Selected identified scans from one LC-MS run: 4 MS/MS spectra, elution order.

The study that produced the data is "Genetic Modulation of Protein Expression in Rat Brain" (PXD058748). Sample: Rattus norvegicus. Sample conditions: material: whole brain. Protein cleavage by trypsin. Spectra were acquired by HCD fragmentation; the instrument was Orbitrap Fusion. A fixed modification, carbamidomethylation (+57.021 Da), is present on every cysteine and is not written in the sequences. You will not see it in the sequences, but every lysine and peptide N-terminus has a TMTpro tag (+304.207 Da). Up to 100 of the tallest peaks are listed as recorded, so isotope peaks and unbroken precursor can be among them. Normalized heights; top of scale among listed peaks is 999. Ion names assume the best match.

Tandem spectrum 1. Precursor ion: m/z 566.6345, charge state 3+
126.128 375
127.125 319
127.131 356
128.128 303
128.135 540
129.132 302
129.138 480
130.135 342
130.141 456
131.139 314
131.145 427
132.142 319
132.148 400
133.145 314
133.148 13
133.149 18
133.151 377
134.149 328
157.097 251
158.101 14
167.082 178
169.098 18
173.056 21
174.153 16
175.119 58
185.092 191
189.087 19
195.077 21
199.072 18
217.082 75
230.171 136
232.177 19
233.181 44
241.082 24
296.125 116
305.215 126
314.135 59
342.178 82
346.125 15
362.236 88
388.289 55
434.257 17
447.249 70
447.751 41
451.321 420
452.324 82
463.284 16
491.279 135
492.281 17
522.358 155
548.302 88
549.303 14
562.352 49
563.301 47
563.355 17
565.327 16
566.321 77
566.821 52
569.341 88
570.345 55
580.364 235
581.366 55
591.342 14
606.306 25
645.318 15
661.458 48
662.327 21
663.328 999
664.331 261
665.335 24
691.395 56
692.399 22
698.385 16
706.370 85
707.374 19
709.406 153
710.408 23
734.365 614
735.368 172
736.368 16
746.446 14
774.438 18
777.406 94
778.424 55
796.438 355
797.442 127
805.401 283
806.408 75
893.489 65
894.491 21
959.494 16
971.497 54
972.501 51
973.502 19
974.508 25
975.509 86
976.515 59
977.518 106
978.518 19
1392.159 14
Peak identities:
| m/z | ion |
|---|---|
| 451.321 | y1 +K |
| 580.364 | y2 +E |
| 709.406 | y3 +E |
| 796.438 | y4 +S |
| 893.489 | y5 +P |
| 447.249 | y5 2+ |
| 362.236 | b1 +G |
| 491.279 | b2 +E |
| 548.302 | b3 +G |
| 663.328 | b4 +D |
| 734.365 | b5 +A |
| 805.401 | b6 +A |
| 562.352 | y2-H2O |
| 691.395 | y3-H2O |
| 778.424 | y4-H2O |
| 645.318 | b4-H2O |
| 463.284 | a2 |
| 706.370 | a5 |
| 777.406 | a6 |
| 157.097 | internal-PS-CO |
| 167.082 | internal-PS-H2O |
| 169.098 | internal-AP |
| 173.056 | internal-GD |
| 185.092 | internal-PS |
| 189.087 | internal-SE-CO |
| 199.072 | internal-SE-H2O |
| 217.082 | internal-SE |
| 296.125 | internal-PSE-H2O |
| 314.135 | internal-PSE |
| 346.125 | internal-SEE |
| 305.215 | tag ion |
| 126.128 | reporter ion |
| 127.125 | reporter ion |
| 127.131 | reporter ion |
| 128.128 | reporter ion |
| 128.135 | reporter ion |
| 129.132 | reporter ion |
| 129.138 | reporter ion |
| 130.135 | reporter ion |
| 130.141 | reporter ion |
| 131.139 | reporter ion |
| 131.145 | reporter ion |
| 132.142 | reporter ion |
| 132.148 | reporter ion |
| 133.145 | reporter ion |
| 133.148 | reporter ion |
| 133.149 | reporter ion |
| 133.151 | reporter ion |
| 134.149 | reporter ion |
| 158.101 | internal-PS-CO isotope |
| 447.751 | y5 2+ isotope |
| 452.324 | y1 isotope |
| 492.281 | b2 isotope |
| 549.303 | b3 isotope |
| 563.355 | y2-H2O isotope |
| 581.366 | y2 isotope |
| 664.331 | b4 isotope |
| 665.335 | b4 2nd isotope |
| 692.399 | y3-H2O isotope |
| 707.374 | a5 isotope |
| 710.408 | y3 isotope |
| 735.368 | b5 isotope |
| 736.368 | b5 2nd isotope |
| 797.442 | y4 isotope |
| 806.408 | b6 isotope |
| 894.491 | y5 isotope |
Sequences that fit:
  GEGDAAPSEEK - 0.99
Calculated mass: 1696.8765 Da
Protein: Neuromodulin (Gap43, P07936)
Position in protein: 115-125
Taxon: Rattus norvegicus

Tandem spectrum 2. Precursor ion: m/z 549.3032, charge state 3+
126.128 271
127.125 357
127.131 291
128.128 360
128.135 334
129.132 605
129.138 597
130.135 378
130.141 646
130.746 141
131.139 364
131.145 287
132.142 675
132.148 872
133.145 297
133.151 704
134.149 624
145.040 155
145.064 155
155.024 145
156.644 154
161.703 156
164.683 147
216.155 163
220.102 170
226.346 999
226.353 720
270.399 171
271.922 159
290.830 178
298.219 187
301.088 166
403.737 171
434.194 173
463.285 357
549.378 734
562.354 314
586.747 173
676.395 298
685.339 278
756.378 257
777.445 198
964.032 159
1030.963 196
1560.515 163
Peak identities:
| m/z | ion |
|---|---|
| 685.339 | y8 |
| 756.378 | y9 +A |
| 463.285 | b2 +SA |
| 562.354 | b3 +V |
| 676.395 | b5 +GG |
| 777.445 | b6 +T |
| 126.128 | reporter ion |
| 127.125 | reporter ion |
| 127.131 | reporter ion |
| 128.128 | reporter ion |
| 128.135 | reporter ion |
| 129.132 | reporter ion |
| 129.138 | reporter ion |
| 130.135 | reporter ion |
| 130.141 | reporter ion |
| 131.139 | reporter ion |
| 131.145 | reporter ion |
| 132.142 | reporter ion |
| 132.148 | reporter ion |
| 133.145 | reporter ion |
| 133.151 | reporter ion |
| 134.149 | reporter ion |
Sequences that fit:
  SAVGGTLAGGQGGPGR - 0.90
Calculated mass: 1644.8868 Da
Protein: SH3 and multiple ankyrin repeat domains 3 (Shank3, A0A0U1RRP5)
Position in protein: 38-53
Taxon: Rattus norvegicus

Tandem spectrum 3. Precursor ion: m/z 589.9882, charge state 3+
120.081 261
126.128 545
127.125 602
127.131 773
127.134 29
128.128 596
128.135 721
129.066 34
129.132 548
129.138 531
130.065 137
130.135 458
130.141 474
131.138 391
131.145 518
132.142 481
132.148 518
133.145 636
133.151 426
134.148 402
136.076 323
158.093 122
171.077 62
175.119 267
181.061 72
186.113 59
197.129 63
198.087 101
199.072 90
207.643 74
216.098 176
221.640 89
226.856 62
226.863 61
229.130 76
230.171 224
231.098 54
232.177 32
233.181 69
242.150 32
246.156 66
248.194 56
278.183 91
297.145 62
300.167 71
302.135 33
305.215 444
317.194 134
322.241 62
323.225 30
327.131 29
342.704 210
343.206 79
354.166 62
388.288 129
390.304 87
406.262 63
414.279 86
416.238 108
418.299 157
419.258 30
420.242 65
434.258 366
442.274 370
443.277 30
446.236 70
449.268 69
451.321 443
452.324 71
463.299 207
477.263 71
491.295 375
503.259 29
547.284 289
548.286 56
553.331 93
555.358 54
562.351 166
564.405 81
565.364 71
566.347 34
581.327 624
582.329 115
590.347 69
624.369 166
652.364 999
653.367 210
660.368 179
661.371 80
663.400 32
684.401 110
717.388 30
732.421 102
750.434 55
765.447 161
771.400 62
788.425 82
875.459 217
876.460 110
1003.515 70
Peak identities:
| m/z | ion |
|---|---|
| 175.119 | y1 +R |
| 246.156 | y2 +A |
| 317.194 | y3 +A |
| 446.236 | y4 +E |
| 547.284 | y5 +T |
| 660.368 | y6 +I |
| 788.425 | y7 +Q |
| 875.459 | y8 +S |
| 1003.515 | y9 +Q |
| 434.258 | b1 +E |
| 581.327 | b2 +F |
| 652.364 | b3 +A |
| 765.447 | b4 +I |
| 158.093 | y1-NH3 |
| 229.130 | y2-NH3 |
| 300.167 | y3-NH3 |
| 771.400 | y7-NH3 |
| 406.262 | a1 |
| 553.331 | a2 |
| 624.369 | a3 |
| 198.087 | internal-QS-H2O |
| 216.098 | internal-QS |
| 231.098 | internal-TE |
| 242.150 | internal-IQ |
| 302.135 | internal-TEA |
| 120.081 | imm F |
| 305.215 | tag ion |
| 126.128 | reporter ion |
| 127.125 | reporter ion |
| 127.131 | reporter ion |
| 127.134 | reporter ion |
| 128.128 | reporter ion |
| 128.135 | reporter ion |
| 129.132 | reporter ion |
| 129.138 | reporter ion |
| 130.135 | reporter ion |
| 130.141 | reporter ion |
| 131.138 | reporter ion |
| 131.145 | reporter ion |
| 132.142 | reporter ion |
| 132.148 | reporter ion |
| 133.145 | reporter ion |
| 133.151 | reporter ion |
| 134.148 | reporter ion |
| 548.286 | y5 isotope |
| 582.329 | b2 isotope |
| 653.367 | b3 isotope |
| 661.371 | y6 isotope |
| 876.460 | y8 isotope |
Sequences that fit:
  EFAIQSQITEAAR - 0.90
Calculated mass: 1766.9488 Da

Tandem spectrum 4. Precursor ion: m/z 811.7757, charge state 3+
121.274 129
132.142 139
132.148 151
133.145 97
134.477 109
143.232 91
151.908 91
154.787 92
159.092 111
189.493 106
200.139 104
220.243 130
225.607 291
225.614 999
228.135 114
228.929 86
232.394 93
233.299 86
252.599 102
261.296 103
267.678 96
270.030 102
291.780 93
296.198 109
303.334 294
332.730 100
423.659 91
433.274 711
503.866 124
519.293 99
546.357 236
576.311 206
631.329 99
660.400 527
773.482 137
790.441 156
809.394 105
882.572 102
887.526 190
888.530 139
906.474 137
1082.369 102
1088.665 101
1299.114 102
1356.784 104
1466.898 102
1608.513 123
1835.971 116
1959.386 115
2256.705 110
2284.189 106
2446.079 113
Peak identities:
| m/z | ion |
|---|---|
| 519.293 | y5 |
| 576.311 | y6 +G |
| 790.441 | y8 +TL |
| 433.274 | b1 +Q |
| 546.357 | b2 +L |
| 660.400 | b3 +N |
| 773.482 | b4 +L |
| 887.526 | b5 +N |
| 159.092 | imm W |
| 132.142 | reporter ion |
| 132.148 | reporter ion |
| 133.145 | reporter ion |
| 888.530 | b5 isotope |
Sequences that fit:
  QLNLNLLDNWDTLGSTVGR - 0.90
Calculated mass: 2432.2984 Da
Protein: Apolipoprotein A-I (Apoa1, P04639)
Position in protein: 64-82
Taxon: Rattus norvegicus